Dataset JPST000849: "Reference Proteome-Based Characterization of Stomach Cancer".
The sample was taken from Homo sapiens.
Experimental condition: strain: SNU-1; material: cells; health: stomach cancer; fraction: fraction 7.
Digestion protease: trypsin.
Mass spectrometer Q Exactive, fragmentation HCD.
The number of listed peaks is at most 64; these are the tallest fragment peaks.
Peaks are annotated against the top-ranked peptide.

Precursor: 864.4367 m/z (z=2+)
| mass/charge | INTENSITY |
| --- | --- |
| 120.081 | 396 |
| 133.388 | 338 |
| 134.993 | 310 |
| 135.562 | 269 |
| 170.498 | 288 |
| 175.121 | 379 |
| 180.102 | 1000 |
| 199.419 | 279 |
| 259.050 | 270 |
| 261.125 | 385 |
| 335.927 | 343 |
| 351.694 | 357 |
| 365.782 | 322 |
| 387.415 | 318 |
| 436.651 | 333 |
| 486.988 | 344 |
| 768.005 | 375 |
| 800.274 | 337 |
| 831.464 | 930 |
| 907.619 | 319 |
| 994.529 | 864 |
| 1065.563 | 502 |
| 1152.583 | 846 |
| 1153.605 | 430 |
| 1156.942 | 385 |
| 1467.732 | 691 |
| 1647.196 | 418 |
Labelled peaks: 175.121 -> y1 +R; 831.464 -> y8; 994.529 -> y9 +Y; 1065.563 -> y10 +A; 1152.583 -> y11 +S; 1467.732 -> y14 +SDL; 261.125 -> b2 +LM[+15.9949]
Potential peptides:
1. LM[+15.9949]SDLSAYGSSIQALR (confidence 0.90)
PTMs: oxidation on M2 | Chemical formula: C73H122N20O26S | Theoretical neutral mass: 1726.8560 Da | Precursor error: +1.7 ppm | Matched intensity: 38% | Bonds covered: 6 of 15 | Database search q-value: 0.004 | Source protein: Spectrin alpha chain, non-erythrocytic 1 (SPTAN1, Q13813) | Taxon: Homo sapiens | Measured neutral mass: 1726.859 Da | Stretches of unproven order: L1-M2, S3-L5, G9-L15